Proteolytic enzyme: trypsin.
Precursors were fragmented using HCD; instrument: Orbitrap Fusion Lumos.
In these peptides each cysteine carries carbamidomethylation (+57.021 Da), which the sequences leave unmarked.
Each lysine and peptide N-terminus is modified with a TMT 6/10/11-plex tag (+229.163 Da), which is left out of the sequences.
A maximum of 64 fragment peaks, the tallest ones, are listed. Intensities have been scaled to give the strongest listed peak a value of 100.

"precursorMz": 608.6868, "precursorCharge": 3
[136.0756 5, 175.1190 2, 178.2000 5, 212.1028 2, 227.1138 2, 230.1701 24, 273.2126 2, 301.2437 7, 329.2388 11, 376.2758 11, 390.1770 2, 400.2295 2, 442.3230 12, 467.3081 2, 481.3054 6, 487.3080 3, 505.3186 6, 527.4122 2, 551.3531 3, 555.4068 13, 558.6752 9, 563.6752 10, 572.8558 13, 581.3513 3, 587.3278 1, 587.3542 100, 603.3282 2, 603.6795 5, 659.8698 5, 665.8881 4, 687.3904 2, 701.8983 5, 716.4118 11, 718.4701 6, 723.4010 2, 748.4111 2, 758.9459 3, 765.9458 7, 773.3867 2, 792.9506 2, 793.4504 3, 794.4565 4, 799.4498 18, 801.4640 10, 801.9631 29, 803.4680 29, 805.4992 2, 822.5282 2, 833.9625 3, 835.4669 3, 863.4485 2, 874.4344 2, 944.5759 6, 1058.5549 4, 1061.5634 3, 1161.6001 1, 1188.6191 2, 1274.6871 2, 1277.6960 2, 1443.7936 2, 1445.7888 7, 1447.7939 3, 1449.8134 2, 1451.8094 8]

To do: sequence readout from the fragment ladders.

In neutral form, the 3+ precursor at m/z 608.6868 has a mass of 1823.039 Da.

y ions: C-terminus first, starting mass water plus a proton (19.018):
y1 376.2758: +357.2580 = K(+229.16)
y2 505.3186: +129.0428 = E
y 863.4485: +358.1299 = an unassigned stretch
Beyond the last y ion, up to the whole peptide (MH+): 960.60 = an unassigned stretch

b series, N-terminal residue first, counted from a proton (1.007):
b1 329.2388: +328.2315 = V with the terminal +229.16
b2 442.3230: +113.0842 = L/I
b3 555.4068: +113.0838 = L/I
b4 718.4701: +163.0633 = Y
b5 805.4992: +87.0291 = S

Joining the ladders at b 805.4992 and y 863.4485: 156.11 = R

Partial sequence: VLLYSR{358.1299}EK. L stands for leucine or isoleucine, which have the same mass.

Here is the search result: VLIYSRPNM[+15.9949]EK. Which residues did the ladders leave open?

PNM[+15.9949] weighs 358.131, for the gap of 358.1299.
Its calculated mass is 1823.038 Da, and the precursor gives 1823.039.

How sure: very high, 99%
Identified fragments: 136.08 = imm. Y, 230.17 = cleaved tag, 301.24 = a1, 329.24 = b1, 376.28 = y1, 442.32 = b2, 481.31 = b6^2+, 487.31 = y2-18, 505.32 = y2, 527.41 = a3, 555.41 = b3, 587.35 = precursor-64^3+, 716.41 = y10-64^2+, 718.47 = b4, 748.41 = y10^2+, 799.45 = y5-64, 805.50 = b5, 863.45 = y5, 944.58 = b6-17